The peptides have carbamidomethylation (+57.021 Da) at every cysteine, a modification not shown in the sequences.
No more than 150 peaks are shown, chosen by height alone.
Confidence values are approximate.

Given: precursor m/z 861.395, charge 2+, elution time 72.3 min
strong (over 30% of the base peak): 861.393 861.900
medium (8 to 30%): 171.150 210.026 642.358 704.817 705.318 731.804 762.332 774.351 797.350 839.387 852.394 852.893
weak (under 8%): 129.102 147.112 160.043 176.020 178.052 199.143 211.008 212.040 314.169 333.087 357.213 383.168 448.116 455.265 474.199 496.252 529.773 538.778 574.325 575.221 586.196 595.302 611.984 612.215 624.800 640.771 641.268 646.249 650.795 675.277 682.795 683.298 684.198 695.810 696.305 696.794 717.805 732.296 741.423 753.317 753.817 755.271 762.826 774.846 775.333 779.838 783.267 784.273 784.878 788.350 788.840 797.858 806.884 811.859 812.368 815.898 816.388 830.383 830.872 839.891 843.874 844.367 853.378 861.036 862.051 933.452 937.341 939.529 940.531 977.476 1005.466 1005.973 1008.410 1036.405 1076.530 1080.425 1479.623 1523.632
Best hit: unassigned
Measured neutral mass: 1720.775 Da

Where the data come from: The protease here was trypsin. Instrument for these spectra: Q Exactive.